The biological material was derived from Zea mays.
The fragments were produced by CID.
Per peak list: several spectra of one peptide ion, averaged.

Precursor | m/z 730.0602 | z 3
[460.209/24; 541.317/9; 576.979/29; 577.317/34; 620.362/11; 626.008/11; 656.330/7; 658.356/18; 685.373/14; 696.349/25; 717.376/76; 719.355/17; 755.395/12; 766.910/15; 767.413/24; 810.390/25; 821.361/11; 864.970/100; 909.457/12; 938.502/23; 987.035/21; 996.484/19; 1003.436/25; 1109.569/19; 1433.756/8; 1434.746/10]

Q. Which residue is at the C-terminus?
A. Arginine, symbol R.

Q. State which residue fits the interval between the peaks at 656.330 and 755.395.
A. The residue matching the gap of 99.065 is valine (V), residue mass 99.068.

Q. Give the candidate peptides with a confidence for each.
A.
1. SGAPFPVVPQVISVNPTHWR | 0.99

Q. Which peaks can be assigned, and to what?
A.
460.209 b5
620.362 internal PVVPQV
656.330 b7
658.356 y17+++
696.349 y5
717.376 y12++
755.395 b8
766.910 y13++
767.413 y13++ iso1
810.390 y6
864.970 y15++
909.457 y7
938.502 y16++
987.035 y17++
996.484 y8
1109.569 y9
1433.756 y12
1434.746 y12 iso1